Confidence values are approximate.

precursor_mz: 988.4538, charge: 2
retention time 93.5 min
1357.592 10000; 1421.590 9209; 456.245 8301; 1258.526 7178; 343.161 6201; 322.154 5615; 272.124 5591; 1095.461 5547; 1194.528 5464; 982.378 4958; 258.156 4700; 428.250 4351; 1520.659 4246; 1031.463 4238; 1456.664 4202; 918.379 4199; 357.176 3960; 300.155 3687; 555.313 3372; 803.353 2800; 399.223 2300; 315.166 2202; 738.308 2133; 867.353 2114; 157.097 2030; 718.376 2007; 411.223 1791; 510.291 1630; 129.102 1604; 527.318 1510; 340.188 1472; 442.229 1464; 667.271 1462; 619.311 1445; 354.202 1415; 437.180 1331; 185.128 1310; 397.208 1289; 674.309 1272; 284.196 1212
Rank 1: GVDALVYYIDEATEDM[Oxidation]R (prob. 0.99)
PTMs: oxidation on M16; Intensity explained: 90%; Backbone bonds with an ion: 13 of 16; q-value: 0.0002; Taxon: Candidatus Thiodictyon; Measured neutral mass: 1974.893 Da; Order taken from the database: G1-V2, T13-E14, M16-R17
Peaks accounted for: 322.154 y2 | 437.180 y3 | 667.271 y5 | 738.308 y6 | 867.353 y7 | 982.378 y8 | 1095.461 y9 | 1258.526 y10 | 1421.590 y11 | 1520.659 y12 | 157.097 b2 | 272.124 b3 | 343.161 b4 | 456.245 b5 | 555.313 b6 | 718.376 b7 | 258.156 y2-CH4SO | 674.309 y6-CH4SO | 803.353 y7-CH4SO | 918.379 y8-CH4SO | 1031.463 y9-CH4SO | 1194.528 y10-CH4SO | 1357.592 y11-CH4SO | 1456.664 y12-CH4SO | 129.102 a2 | 315.166 a4 | 428.250 a5 | 527.318 a6 | 185.128 internal AL | 284.196 internal ALV | 300.155 internal DAL | 399.223 internal VDAL

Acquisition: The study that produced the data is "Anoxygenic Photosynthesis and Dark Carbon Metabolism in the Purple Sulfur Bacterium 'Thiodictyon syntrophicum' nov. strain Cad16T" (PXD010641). Origin (species): Candidatus Thiodictyon syntrophicum str. Cad16. Sample details: strain: Cad16T; genome: GCA_002813775.1; material: cells from in situ dialysis bag culture; medium: autotrophic Pfennig's medium II; setting: Lake Cadagno chemocline, in situ. The digesting enzyme was trypsin. The fragmentation method was HCD, and the measurements were made on Q Exactive.